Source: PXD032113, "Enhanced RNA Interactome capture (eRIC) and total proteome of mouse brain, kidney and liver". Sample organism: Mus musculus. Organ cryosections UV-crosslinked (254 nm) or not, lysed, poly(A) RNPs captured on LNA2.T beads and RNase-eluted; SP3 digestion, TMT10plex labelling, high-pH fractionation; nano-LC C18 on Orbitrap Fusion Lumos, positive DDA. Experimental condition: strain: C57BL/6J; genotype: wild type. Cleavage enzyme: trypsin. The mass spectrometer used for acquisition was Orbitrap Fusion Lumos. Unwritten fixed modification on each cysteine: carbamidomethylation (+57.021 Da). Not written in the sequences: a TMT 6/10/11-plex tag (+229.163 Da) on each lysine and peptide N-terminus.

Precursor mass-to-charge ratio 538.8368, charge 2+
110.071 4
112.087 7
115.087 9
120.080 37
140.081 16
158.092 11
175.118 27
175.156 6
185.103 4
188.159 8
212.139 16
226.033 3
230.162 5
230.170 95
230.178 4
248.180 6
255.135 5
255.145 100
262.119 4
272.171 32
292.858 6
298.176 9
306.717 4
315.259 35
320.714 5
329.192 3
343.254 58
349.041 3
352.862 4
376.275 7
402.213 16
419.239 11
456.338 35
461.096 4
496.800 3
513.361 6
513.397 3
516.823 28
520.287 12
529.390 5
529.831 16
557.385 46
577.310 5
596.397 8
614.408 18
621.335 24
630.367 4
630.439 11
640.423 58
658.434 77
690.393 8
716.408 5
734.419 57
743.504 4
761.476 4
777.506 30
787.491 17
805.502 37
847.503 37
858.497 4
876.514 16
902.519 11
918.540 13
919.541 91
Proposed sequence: LLTTFPR [possible]; LLTTPFR [unlikely]
The order of two neighbouring residues is in doubt.
Neutral mass: 1075.659 Da
Peak annotations for the leading candidate: 175.118: y1+ | 272.171: y2+ | 419.239: y3+ | 520.287: y4+ | 621.335: y5+ | 734.419: y6+ | 343.254: b1+ | 456.338: b2+ | 557.385: b3+ | 658.434: b4+ | 805.502: b5+ | 158.092: y1-NH3+ | 255.145: y2-NH3+ | 402.213: y3-NH3+ | 716.408: y6-H2O+ | 640.423: b4-H2O+ | 787.491: b5-H2O+ | 315.259: a1+ | 529.390: a3+ | 630.439: a4+ | 777.506: a5+ | 529.831: prec-H2O++ | 112.087: imm(R-NH3) | 120.080: imm(F) | 230.170: tag ion